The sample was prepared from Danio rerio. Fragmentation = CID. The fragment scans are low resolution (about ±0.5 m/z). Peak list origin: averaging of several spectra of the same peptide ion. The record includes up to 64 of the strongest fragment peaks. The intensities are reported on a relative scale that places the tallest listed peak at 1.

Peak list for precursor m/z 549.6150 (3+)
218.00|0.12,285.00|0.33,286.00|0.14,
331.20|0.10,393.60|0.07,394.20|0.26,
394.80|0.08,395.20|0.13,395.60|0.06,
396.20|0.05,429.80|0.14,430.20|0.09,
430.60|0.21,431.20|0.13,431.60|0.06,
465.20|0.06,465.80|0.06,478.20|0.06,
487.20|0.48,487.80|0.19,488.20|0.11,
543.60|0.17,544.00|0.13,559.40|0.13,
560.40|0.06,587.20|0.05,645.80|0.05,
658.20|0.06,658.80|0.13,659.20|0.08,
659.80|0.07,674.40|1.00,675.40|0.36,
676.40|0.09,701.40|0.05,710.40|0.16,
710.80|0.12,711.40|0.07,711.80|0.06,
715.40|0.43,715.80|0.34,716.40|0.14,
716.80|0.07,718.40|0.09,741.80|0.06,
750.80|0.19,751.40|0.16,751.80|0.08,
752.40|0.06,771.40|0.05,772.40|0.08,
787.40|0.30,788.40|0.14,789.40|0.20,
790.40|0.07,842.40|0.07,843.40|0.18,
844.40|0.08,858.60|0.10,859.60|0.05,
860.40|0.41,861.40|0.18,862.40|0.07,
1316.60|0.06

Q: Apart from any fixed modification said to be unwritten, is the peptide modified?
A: No modification to report.

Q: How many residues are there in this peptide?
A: Length: 15 residues.

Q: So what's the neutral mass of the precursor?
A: Neutral mass: 1645.823 Da; formula: (m/z − 1.00728) × 3.

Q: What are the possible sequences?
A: NLTEEMAALDDIIAK (99%)

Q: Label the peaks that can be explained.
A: 218.00 is y2; 331.20 is y3; 559.40 is y5; 674.40 is y6; 787.40 is y7; 394.20 is y7(2+); 858.60 is y8; 429.80 is y8(2+); 465.20 is y9(2+); 710.40 is y13(2+); 587.20 is b5; 718.40 is b6; 789.40 is b7; 860.40 is b8; 430.60 is b8(2+); 487.20 is b9(2+); 1316.60 is b12; 658.80 is b12(2+); 715.40 is b13(2+); 750.80 is b14(2+); 771.40 is b7-H2O; 842.40 is b8-H2O; 478.20 is b9-H2O(2+); 741.80 is b14-H2O(2+); 543.60 is prec-H2O(3+); 560.40 is y5 M+1; 675.40 is y6 M+1; 788.40 is y7 M+1; 790.40 is b7 M+1; 859.60 is y8 M+1; 861.40 is b8 M+1